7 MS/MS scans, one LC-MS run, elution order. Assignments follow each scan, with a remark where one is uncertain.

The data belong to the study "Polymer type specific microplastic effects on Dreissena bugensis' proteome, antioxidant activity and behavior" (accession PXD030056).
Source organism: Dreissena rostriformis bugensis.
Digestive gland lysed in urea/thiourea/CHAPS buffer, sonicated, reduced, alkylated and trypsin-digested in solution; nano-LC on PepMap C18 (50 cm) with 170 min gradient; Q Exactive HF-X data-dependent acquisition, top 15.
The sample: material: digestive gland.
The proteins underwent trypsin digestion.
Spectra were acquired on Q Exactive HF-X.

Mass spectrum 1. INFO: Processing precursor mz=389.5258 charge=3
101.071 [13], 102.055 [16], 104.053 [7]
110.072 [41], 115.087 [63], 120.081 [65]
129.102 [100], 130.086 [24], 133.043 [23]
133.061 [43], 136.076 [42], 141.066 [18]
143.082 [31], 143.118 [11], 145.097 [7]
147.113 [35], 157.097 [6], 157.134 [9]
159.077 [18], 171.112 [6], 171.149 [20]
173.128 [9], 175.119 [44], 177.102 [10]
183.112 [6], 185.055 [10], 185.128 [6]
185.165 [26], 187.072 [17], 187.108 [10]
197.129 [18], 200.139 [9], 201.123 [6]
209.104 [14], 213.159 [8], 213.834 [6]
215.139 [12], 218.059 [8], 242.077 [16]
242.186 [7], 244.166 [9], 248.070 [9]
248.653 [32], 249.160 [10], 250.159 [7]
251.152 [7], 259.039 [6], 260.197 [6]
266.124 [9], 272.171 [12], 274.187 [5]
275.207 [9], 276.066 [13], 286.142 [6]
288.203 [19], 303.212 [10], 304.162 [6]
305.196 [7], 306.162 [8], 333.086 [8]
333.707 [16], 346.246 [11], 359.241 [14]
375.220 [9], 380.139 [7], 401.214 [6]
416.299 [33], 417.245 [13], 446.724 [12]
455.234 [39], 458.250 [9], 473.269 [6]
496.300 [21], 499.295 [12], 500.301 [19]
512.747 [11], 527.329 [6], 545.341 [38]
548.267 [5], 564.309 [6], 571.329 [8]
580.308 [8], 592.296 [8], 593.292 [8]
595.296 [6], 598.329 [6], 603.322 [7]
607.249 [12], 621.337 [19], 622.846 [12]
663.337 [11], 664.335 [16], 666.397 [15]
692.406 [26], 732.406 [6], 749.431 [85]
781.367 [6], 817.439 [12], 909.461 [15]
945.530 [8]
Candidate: AADC[Carbamidomethyl]GFELRK - confident, 99%
Monoisotopic mass: 1165.5550 Da
Mass error: +0.5 ppm
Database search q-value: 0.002
Neutral mass: 1165.556 Da
Specificity: one end was not made by the enzyme
Identified fragments:
imm. E	102.06
a2	115.09
imm. F	120.08
y1-H2O	129.10
y1-NH3	130.09
imm. C(cam)	133.04
b2	143.08
y1	147.11
y3-NH3++	200.14
y2	303.21
int(DC[Carbamidomethyl]G)	333.09
y6++	375.22
y3	416.30
y7-NH3++	446.72
y7++	455.23
y8++	512.75
y4-H2O	527.33
y4	545.34
y9++	548.27
y5	692.41
y6-NH3	732.41
y6	749.43
y7	909.46

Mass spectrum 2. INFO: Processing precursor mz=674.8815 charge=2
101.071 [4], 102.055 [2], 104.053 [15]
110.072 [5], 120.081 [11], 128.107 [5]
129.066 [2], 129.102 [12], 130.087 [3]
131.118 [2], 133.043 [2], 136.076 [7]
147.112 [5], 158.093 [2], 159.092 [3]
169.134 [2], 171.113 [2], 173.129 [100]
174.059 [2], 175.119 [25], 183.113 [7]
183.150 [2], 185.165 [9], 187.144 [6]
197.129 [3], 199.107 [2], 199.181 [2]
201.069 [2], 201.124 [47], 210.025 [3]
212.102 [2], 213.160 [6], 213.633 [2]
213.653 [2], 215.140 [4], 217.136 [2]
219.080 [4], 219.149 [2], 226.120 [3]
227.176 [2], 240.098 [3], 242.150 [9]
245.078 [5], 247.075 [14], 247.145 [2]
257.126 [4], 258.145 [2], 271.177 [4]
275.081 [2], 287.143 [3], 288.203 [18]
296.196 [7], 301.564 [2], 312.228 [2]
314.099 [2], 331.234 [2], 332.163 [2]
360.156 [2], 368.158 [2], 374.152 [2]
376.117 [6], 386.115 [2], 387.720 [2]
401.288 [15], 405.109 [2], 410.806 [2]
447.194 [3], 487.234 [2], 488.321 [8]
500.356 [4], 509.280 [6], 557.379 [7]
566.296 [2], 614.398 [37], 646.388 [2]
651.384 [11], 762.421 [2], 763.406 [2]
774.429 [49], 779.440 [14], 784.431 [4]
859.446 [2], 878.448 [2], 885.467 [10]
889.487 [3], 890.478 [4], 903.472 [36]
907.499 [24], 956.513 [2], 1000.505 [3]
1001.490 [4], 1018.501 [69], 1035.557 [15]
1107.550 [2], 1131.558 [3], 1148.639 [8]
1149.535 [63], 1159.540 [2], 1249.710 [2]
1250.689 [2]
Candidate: VTLQQQYSLLR - confident, 99%
Monoisotopic mass: 1347.7510 Da
Mass error: -1.9 ppm
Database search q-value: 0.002
Neutral mass: 1347.748 Da
Specificity: one end was not made by the enzyme
Identified fragments:
imm. Q	101.07
imm. Y	136.08
y1-NH3	158.09
a2	173.13
y1	175.12
b2-H2O	183.11
b2	201.12
y2-NH3	271.18
y2	288.20
b3-H2O	296.20
y3	401.29
y4	488.32
y8-H2O++	509.28
y5	651.38
y6-NH3	762.42
y6	779.44
y7-H2O	889.49
y7-NH3	890.48
y7	907.50
y8	1035.56
y9	1148.64

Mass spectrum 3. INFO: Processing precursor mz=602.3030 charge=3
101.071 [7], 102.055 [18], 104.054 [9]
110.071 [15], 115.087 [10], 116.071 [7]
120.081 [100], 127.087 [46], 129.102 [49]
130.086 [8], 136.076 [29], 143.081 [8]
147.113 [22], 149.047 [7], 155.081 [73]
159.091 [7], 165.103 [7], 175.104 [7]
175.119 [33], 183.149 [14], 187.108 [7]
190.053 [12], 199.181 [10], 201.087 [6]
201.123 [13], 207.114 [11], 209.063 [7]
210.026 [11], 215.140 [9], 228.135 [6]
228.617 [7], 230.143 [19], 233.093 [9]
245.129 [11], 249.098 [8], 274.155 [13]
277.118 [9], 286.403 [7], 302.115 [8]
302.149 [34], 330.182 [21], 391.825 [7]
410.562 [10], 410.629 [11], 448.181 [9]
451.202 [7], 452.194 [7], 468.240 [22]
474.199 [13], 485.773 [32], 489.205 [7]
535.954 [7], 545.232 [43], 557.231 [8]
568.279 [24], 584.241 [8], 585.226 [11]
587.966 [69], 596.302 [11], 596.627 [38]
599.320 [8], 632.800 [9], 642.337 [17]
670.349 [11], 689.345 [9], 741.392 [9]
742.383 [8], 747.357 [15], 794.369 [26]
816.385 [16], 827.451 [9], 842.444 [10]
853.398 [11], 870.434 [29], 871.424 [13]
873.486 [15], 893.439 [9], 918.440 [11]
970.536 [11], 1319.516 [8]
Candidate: [Carbamyl]-IRDLEAEFEAEQRR - tentative, 60% / other - tentative, 40%
Neutral mass: 1803.887 Da
Identified fragments:
imm. Q	101.07
imm. E	102.06
imm. F	120.08
a1	129.10
y1	175.12
y3++	230.14
y5++	330.18
y7++	468.24
y9++	568.28
prec-H2O+++	596.30
prec-NH3+++	596.63
y10++	632.80
y5-NH3	642.34
b5	670.35
y11++	689.35
b6	741.39
y13-NH3++	816.39
b7-NH3	853.40
b7	870.43
y7-NH3	918.44

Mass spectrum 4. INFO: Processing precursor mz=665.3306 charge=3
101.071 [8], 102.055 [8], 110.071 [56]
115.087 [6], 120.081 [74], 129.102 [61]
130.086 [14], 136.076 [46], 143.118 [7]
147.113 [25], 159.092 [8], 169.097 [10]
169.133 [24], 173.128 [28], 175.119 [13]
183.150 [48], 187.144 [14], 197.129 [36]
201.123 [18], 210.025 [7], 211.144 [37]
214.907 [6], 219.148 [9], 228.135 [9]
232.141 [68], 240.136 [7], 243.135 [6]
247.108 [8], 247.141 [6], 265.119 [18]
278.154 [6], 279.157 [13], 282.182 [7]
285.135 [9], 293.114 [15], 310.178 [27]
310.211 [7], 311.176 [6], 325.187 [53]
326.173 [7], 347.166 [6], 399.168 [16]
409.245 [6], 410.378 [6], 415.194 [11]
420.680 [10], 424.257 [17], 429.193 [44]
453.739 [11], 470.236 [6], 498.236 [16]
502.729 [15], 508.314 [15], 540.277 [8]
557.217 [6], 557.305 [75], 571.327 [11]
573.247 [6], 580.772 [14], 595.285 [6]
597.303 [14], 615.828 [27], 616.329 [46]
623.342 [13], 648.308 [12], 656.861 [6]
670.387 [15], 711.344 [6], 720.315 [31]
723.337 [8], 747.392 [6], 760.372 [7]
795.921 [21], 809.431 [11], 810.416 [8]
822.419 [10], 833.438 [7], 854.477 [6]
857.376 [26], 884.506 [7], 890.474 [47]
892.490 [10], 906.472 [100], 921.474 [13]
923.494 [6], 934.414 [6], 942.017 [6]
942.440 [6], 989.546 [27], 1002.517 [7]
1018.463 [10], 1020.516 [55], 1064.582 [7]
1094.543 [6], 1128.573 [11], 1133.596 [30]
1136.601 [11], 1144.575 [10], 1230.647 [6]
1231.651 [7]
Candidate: KDDDVFHFVGYIPIDGR with an M+1 precursor - confident, 99%
Monoisotopic mass: 1991.9741 Da
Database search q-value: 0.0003
Protein: Ubiquitin carboxyl-terminal hydrolase (DPMN_151947, A0A9D4J7G5)
Neutral mass: 1992.970 Da (M+1 peak)
Identified fragments:
imm. H	110.07
imm. F	120.08
imm. Y	136.08
y1	175.12
y2	232.14
y5++	279.16
int(PID)	326.17
y3	347.17
b7-NH3++	420.68
b7++	429.19
b8++	502.73
y5-NH3	540.28
y5	557.31
b5	573.25
b10++	580.77
y6	670.39
b6	720.32
b7	857.38
y8	890.47
y9	989.55
y10	1136.60

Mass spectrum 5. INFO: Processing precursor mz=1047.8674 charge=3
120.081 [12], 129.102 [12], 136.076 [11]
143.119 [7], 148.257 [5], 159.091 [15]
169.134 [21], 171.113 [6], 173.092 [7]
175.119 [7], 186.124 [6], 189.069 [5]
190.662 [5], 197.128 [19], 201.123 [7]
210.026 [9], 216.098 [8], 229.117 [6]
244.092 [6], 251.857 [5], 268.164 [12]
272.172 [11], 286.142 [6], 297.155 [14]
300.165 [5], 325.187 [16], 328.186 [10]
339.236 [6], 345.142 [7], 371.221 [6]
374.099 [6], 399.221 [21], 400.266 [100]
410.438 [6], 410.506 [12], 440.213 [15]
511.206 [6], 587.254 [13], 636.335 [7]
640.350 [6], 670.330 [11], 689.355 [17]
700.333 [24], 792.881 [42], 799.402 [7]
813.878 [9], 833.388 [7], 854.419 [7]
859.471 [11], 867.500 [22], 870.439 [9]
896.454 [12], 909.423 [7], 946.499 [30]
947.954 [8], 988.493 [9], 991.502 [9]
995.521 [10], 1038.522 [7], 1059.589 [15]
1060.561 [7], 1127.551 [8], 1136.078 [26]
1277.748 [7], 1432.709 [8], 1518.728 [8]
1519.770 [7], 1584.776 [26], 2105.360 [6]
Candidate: VAPVQDM[Oxidation]LPVVTNEIGDTWISGISSDPRK with an M+1 precursor - fairly confident, 90%
Monoisotopic mass: 3139.5860 Da
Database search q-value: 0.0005
Protein: Uncharacterized protein (DPMN_014660, A0A9D4NA31)
Neutral mass: 3140.580 Da (M+1 peak)
Identified fragments:
y1-H2O	129.10
a2	143.12
imm. W	159.09
b2	171.11
b3	268.16
int(PVQ)	325.19
int(TNE)	345.14
y3	400.27
int(PVQD)	440.21
y6	689.36
int(PVQDM[Oxidation]L)	700.33
y8	859.47
b8	870.44
y9	946.50
y18++	988.49
y10	1059.59
y21-NH3++	1127.55
y21++	1136.08
y14	1518.73

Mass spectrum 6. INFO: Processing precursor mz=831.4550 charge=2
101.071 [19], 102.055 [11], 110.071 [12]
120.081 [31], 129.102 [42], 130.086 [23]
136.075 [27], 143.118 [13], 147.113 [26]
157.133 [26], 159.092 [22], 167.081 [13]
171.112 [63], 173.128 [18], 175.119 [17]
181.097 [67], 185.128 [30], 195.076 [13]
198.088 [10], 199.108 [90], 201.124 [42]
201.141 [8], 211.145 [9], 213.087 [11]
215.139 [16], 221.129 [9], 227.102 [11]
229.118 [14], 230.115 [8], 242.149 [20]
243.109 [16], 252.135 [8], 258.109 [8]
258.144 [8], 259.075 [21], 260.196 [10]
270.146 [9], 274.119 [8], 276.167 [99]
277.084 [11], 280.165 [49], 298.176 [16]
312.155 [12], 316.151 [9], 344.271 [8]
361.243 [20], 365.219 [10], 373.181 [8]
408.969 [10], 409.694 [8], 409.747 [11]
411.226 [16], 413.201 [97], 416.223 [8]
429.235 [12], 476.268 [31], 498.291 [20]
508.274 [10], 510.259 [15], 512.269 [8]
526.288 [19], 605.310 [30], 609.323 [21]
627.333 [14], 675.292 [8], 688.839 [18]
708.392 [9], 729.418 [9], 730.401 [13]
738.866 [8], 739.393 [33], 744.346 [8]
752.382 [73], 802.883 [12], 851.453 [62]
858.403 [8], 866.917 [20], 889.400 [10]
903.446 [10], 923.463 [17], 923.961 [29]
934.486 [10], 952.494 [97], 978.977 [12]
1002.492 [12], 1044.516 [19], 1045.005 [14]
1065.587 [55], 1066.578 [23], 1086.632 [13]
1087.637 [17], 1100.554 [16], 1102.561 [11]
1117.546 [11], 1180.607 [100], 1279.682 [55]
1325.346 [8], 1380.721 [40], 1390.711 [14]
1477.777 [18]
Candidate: IAPTVDLTVFEDTIK - leaning, 75% / other - doubtful, 25%
Neutral mass: 1660.895 Da
Identified fragments:
imm. E	102.06
imm. F	120.08
y1-H2O	129.10
y1-NH3	130.09
y1	147.11
a2	157.13
b2	185.13
int(APT-H2O)	252.14
y2	260.20
int(APT)	270.15
int(PTV-H2O)	280.17
int(PTV)	298.18
int(TVD)	316.15
y3	361.24
b4-H2O	365.22
int(PTVD)	413.20
int(TVDL)	429.24
y4	476.27
int(PTVDL)	526.29
y5	605.31
int(PTVDLT)	627.33
y13++	739.39
y6	752.38
y7	851.45
y8-H2O	934.49
y8	952.49
y9	1065.59
y10	1180.61
y11	1279.68
y12	1380.72
y13	1477.78

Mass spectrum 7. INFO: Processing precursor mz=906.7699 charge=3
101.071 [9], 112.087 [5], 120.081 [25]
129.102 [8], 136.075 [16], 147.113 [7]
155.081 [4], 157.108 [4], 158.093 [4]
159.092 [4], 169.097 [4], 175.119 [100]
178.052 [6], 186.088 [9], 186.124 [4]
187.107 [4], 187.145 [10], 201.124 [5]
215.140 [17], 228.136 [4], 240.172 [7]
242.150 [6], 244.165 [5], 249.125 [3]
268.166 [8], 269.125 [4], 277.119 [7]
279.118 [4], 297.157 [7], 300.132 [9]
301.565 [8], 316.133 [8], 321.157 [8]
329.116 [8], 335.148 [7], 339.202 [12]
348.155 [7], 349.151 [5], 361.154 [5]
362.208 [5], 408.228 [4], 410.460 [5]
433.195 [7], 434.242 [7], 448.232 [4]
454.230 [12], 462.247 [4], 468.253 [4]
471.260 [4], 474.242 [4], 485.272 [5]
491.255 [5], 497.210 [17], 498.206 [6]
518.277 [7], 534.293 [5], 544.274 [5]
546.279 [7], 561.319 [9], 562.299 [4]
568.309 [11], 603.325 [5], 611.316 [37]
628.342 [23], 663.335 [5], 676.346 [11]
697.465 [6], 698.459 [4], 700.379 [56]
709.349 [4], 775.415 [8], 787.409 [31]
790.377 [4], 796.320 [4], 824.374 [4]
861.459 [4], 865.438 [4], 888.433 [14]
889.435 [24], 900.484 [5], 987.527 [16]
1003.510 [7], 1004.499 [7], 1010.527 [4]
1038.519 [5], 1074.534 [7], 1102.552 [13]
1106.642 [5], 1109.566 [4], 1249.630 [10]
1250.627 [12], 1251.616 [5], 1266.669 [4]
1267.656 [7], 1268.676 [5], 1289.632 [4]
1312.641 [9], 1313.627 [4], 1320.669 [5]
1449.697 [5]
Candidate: GAGYLFGSDVVSQFNTANNVDLIC[Carbamidomethyl]R with an M+1 precursor - fairly confident, 85% / other - doubtful, 15%
Monoisotopic mass: 2716.2915 Da
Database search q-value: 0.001
Protein: Serine/threonine-protein phosphatase (DPMN_053642, A0A9D4CLQ7)
Neutral mass: 2717.288 Da (M+1 peak)
Identified fragments:
a2	101.07
imm. R-NH3	112.09
imm. F	120.08
imm. Y	136.08
y1-H2O	157.11
a3	158.09
y1	175.12
b3	186.09
int(ANN)	300.13
a4	321.16
y2	335.15
b4	349.15
y3	448.23
y4	561.32
y5	676.35
y6	775.42
y9	1074.53
y11	1289.63